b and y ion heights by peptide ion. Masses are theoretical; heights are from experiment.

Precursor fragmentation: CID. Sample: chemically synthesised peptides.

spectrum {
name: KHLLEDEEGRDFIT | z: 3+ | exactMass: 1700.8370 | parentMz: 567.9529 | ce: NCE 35
# peak_mz|int [%]|ion
190.126|1|b3++
233.150|1|y2
266.161|1|b2
311.190|1|b5++
326.177|1|y5++
354.687|1|y6++
368.703|3|b6++
379.245|1|b3
380.218|1|y3
419.209|1|y7++
433.224|2|b7++
483.730|1|y8++
492.329|1|b4
495.245|1|y4
497.746|5|b8++
526.256|1|b9++
541.243|2|y9++
604.307|1|b10++
605.765|1|y10++
621.372|1|b5
651.346|1|y5
661.820|5|b11++
662.307|5|y11++
708.367|3|y6
718.849|2|y12++
735.355|44|b12++
736.399|41|b6
787.378|1|y13++
791.897|100|b13++
837.410|1|y7
865.441|1|b7
966.453|1|y8
994.484|1|b8
1081.480|1|y9
1207.607|1|b10
1323.606|1|y11
}

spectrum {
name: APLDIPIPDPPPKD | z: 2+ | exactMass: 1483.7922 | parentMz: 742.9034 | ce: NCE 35
# peak_mz|int [%]|ion
262.140|1|y2
282.181|1|b3
359.193|3|y3
383.193|1|y7++
397.208|3|b4
456.245|3|y4
488.261|1|y9++
510.292|14|b5
544.803|1|y10++
553.298|100|y5
602.316|1|y11++
607.345|1|b6
658.858|1|y12++
668.325|1|y6
676.385|1|b13++
707.385|1|y13++
720.429|6|b7
765.378|3|y7
817.482|1|b8
878.462|1|y8
932.509|91|b9
975.515|24|y9
1029.562|1|b10
1088.599|2|y10
1126.614|1|b11
1203.626|1|y11
1223.667|1|b12
1316.710|1|y12
}

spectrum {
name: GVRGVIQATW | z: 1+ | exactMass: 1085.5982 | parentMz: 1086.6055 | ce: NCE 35
# peak_mz|int [%]|ion
306.145|3|y2
313.198|12|b3
370.220|7|b4
377.182|1|y3
469.288|31|b5
505.241|17|y4
582.372|25|b6
618.325|12|y5
710.431|39|b7
717.393|1|y6
774.414|5|y7
781.468|50|b8
882.516|100|b9
930.516|33|y8
1029.584|15|y9
}

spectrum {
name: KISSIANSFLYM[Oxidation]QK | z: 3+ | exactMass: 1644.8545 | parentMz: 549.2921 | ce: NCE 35
# peak_mz|int [%]|ion
208.629|1|b4++
211.607|1|y3++
242.186|1|b2
275.171|3|y2
293.139|8|y4++
300.689|1|b6++
329.218|2|b3
349.681|20|y5++
357.711|2|b7++
401.227|14|b8++
416.250|1|b4
422.207|19|y3
423.215|19|y6++
466.731|14|y7++
474.761|28|b9++
523.752|17|y8++
529.334|7|b5
531.303|33|b10++
559.271|1|y9++
585.270|100|y4
600.372|9|b6
612.835|10|b11++
615.813|1|y10++
659.329|1|y11++
686.352|4|b12++
698.354|79|y5
702.845|1|y12++
714.414|10|b7
750.382|14|b13++
759.387|2|y13++
801.446|13|b8
845.423|14|y6
932.455|5|y7
948.515|15|b9
1046.498|1|y8
1061.599|2|b10
1224.662|1|b11
1371.698|1|b12
}

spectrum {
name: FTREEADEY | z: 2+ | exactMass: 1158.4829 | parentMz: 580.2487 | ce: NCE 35
# peak_mz|int [%]|ion
182.081|20|y1
249.123|3|b2
267.637|1|b4++
311.124|6|y2
332.158|1|b5++
367.677|1|b6++
405.224|8|b3
425.190|15|b7++
426.151|6|y3
456.191|1|y7++
489.712|68|b8++
497.188|6|y4
506.715|1|y8++
534.267|6|b4
626.230|1|y5
663.310|20|b5
734.347|33|b6
755.273|3|y6
849.374|46|b7
911.374|6|y7
978.416|100|b8
1012.422|1|y8
}

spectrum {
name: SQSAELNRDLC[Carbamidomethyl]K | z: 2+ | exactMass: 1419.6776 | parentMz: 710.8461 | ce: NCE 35
# peak_mz|int [%]|ion
216.098|7|b2
303.130|5|b3
307.143|26|y2
374.167|3|b4
403.203|1|y6++
420.228|44|y3
459.745|3|y7++
501.236|3|b9++
503.210|6|b5
524.266|6|y8++
535.254|10|y4
557.778|4|b10++
559.785|18|y9++
603.301|59|y10++
616.294|4|b6
637.793|8|b11++
667.330|11|y11++
691.356|15|y5
730.337|1|b7
805.398|31|y6
886.438|15|b8
918.483|43|y7
1001.465|100|b9
1047.525|29|y8
1114.549|76|b10
1118.562|16|y9
1205.594|34|y10
1274.579|44|b11
}

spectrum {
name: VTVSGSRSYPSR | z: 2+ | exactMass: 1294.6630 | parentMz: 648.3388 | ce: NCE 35
# peak_mz|int [%]|ion
201.123|11|b2
262.151|7|y2
300.192|3|b3
359.204|51|y3
383.204|8|y6++
387.224|5|b4
426.720|6|y7++
444.245|4|b5
455.230|17|y8++
469.241|6|b9++
498.746|17|y9++
522.267|41|y4
531.277|9|b6
548.281|29|y10++
561.283|2|b11++
598.805|27|y11++
609.299|91|y5
687.378|34|b7
765.400|3|y6
774.410|23|b8
852.432|2|y7
909.454|31|y8
937.474|100|b9
996.486|16|y9
1034.526|5|b10
1095.554|4|y10
1121.559|81|b11
}

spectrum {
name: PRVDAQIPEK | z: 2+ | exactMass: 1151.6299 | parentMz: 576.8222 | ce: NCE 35
# peak_mz|int [%]|ion
254.161|2|b2
270.150|1|b5++
276.155|4|y2
334.180|1|b6++
343.198|1|y6++
353.230|1|b3
373.208|69|y3
390.722|2|b7++
400.711|1|y7++
439.248|2|b8++
450.245|1|y8++
468.257|21|b4
486.292|5|y4
503.769|1|b9++
539.294|3|b5
614.351|1|y5
667.352|18|b6
685.388|14|y6
780.436|100|b7
800.415|1|y7
877.489|3|b8
899.483|4|y8
1006.532|14|b9
}